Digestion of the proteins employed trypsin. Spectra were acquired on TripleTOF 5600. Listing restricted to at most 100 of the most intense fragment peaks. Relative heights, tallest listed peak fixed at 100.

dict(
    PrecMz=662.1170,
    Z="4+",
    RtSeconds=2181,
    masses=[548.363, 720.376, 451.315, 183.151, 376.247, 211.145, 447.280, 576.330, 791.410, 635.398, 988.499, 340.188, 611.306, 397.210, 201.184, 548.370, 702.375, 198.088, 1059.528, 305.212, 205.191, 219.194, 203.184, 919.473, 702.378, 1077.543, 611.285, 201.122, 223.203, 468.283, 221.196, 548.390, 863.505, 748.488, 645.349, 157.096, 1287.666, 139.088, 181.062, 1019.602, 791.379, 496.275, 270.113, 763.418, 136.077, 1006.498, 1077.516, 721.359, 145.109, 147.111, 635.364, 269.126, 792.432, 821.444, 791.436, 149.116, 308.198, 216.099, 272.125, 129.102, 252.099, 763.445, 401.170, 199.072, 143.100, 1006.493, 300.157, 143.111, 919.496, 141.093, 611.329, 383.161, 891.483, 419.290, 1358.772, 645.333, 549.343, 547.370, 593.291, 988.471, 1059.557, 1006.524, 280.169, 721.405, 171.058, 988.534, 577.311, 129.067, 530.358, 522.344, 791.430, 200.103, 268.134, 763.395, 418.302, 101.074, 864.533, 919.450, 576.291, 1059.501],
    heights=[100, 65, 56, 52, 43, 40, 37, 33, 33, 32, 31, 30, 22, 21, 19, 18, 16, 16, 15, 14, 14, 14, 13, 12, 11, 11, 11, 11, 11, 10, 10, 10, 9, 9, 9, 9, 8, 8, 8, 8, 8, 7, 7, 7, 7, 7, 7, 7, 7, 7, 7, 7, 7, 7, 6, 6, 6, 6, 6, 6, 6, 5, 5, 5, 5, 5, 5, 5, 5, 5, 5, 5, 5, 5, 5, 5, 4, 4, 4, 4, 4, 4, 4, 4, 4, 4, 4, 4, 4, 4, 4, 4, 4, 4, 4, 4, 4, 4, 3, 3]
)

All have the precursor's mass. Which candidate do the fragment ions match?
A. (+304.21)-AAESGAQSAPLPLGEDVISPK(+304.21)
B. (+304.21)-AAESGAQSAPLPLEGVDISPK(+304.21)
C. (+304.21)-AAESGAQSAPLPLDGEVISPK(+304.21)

B, i.e. (+304.21)-AAESGAQSAPLPLEGVDISPK(+304.21). Matches among the b and y ions: 14 for A, 16 for B and 14 for C.

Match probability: 0.99
Labelled peaks: 305.212 intact tag; 376.247 b1+; 419.290 a2+; 447.280 b2+; 451.315 y1+; 496.275 PLEGV internal; 530.358 y2-H2O+; 548.370 y2+; 576.330 b3+; 635.398 y3+; 645.349 b4-H2O+; 702.375 b5-H2O+; 720.376 b5+; 748.488 y4+; 763.418 a6+; 791.410 b6+; 863.505 y5+; 891.483 a7+; 919.473 b7+; 919.496 y15-NH3++; 988.499 b8-H2O+; 1006.498 b8+; 1019.602 y7+; 1059.528 b9-H2O+; 1077.543 b9+; 1287.666 b11+; 1358.772 y10+